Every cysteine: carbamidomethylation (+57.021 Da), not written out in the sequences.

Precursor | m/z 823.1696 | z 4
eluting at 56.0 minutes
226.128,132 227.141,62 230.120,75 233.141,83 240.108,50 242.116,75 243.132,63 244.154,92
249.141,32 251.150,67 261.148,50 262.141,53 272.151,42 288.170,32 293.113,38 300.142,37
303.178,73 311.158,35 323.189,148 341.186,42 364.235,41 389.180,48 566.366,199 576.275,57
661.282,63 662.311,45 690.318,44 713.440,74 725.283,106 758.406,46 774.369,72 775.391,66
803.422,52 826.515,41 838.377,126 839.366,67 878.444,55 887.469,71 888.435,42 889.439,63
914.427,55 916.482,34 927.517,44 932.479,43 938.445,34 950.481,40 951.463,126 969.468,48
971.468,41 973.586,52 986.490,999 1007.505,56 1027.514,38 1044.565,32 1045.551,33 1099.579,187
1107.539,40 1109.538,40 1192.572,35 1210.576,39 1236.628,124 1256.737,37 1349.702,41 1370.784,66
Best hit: ADNKFNKEQQNAFYEILHLPNLTEEQR (confidence 0.90)
Modifications: none
Monoisotopic mass: 3288.6164 Da
Precursor error: +10.0 ppm
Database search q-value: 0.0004
Protein: Immunoglobulin G-binding protein A (spa, P38507)
Residues: 270-296
Neutral mass: 3288.649 Da
Order not shown by the fragments: A1-F5, K7-E15, T23-E25, Q26-R27
Fragment ions:
226.128,132[none] 227.141,62[none] 230.120,75[none] 233.141,83[none] 240.108,50[none] 242.116,75[none] 243.132,63[none] 244.154,92[none]
249.141,32[none] 251.150,67[none] 261.148,50[none] 262.141,53[none] 272.151,42[none] 288.170,32[none] 293.113,38[none] 300.142,37[none]
303.178,73[y2] 311.158,35[none] 323.189,148[none] 341.186,42[none] 364.235,41[int ILH] 389.180,48[none] 566.366,199[none] 576.275,57[b5]
661.282,63[none] 662.311,45[y5] 690.318,44[b6] 713.440,74[none] 725.283,106[none] 758.406,46[none] 774.369,72[none] 775.391,66[y6]
803.422,52[none] 826.515,41[none] 838.377,126[none] 839.366,67[none] 878.444,55[none] 887.469,71[none] 888.435,42[none] 889.439,63[y7]
914.427,55[b15^2] 916.482,34[none] 927.517,44[none] 932.479,43[none] 938.445,34[none] 950.481,40[none] 951.463,126[none] 969.468,48[y8-NH3]
971.468,41[none] 973.586,52[none] 986.490,999[y8] 1007.505,56[none] 1027.514,38[b17^2] 1044.565,32[none] 1045.551,33[none] 1099.579,187[y9]
1107.539,40[none] 1109.538,40[none] 1192.572,35[b20-NH3^2] 1210.576,39[none] 1236.628,124[y10] 1256.737,37[none] 1349.702,41[y11] 1370.784,66[none]

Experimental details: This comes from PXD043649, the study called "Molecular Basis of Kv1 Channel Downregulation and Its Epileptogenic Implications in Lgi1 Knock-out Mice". Species sampled: Mus musculus. Sample details: extract: anti-Kv1.2 immunoprecipitate (CHAPS-solubilised). Proteolysis was carried out with trypsin. The experiment used Q Exactive as its mass spectrometer.